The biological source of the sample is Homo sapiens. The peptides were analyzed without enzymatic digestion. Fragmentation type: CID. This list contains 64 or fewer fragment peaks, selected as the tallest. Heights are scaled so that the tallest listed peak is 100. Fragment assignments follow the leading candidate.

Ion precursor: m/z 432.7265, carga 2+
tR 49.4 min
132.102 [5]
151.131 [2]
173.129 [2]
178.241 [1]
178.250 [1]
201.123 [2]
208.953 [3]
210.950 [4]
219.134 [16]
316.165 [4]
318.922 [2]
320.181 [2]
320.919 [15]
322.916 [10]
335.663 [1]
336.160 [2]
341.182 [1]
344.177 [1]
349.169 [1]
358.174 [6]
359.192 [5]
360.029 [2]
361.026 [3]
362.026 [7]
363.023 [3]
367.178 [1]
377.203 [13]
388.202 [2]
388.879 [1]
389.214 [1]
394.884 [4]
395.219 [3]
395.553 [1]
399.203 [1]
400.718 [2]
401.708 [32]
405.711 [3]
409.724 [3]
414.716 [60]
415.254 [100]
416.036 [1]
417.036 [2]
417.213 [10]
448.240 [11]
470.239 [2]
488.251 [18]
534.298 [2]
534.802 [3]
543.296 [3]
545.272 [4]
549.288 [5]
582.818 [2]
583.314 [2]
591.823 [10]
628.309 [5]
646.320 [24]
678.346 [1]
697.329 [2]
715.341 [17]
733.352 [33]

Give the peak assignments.
132.102 y1 | 219.134 y2 | 320.181 y3 | 377.203 y4 | 448.240 y5 | 549.288 y6 | 316.165 b3 | 417.213 b4 | 488.251 b5 | 545.272 b6 | 646.320 b7 | 733.352 b8 | 201.123 y2-H2O | 359.192 y4-H2O | 678.346 y7-H2O | 399.203 b4-H2O | 470.239 b5-H2O | 628.309 b7-H2O | 715.341 b8-H2O

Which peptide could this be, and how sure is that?
APFTAGTSL
Chance of being right: 0.99

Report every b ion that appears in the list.
b3, b4, b5, b6, b7 and b8.

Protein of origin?
Apolipoprotein L3 (APOL3, O95236), residues 209 to 217.